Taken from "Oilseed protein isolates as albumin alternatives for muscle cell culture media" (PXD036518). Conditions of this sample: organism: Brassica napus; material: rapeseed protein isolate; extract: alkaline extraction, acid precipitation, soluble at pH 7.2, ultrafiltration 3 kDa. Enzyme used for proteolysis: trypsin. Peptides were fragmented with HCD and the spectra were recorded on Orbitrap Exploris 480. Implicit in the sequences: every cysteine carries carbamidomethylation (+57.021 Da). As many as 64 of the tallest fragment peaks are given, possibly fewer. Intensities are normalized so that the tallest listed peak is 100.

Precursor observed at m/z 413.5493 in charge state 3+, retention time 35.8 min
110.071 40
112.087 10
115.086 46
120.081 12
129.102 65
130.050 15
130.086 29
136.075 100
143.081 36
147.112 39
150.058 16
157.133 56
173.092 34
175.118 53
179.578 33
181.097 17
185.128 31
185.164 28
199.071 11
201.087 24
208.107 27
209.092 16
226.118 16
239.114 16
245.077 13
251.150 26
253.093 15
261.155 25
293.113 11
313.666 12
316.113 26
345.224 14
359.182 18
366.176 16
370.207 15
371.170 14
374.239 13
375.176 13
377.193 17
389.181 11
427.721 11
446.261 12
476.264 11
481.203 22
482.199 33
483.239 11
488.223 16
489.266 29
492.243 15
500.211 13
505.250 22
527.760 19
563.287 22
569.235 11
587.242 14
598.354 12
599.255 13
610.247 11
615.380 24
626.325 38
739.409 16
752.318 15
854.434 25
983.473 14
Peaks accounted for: 147.112: y1, 261.155: y2, 374.239: y3, 489.266: y4, 626.325: y5, 313.666: y5²⁺, 739.409: y6, 370.207: y6²⁺, 854.434: y7, 427.721: y7²⁺, 983.473: y8, 492.243: y8²⁺, 527.760: y9²⁺, 185.128: b2, 129.102: y1-H2O, 130.086: y1-NH3, 483.239: y8-H2O²⁺, 157.133: a2, 316.113: int(AED), 366.176: int(DLH), 481.203: int(DLHD), 110.071: imm H
Suggested sequence: LAAEDLHDINK [confident, 99%]
Chemical formula: C53H87N15O19
Precursor mass error: -3.4 ppm
Cleavages seen: 9 of 10
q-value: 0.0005
Precursor neutral mass: 1237.626 Da
Residues the ladder does not order: L1-A2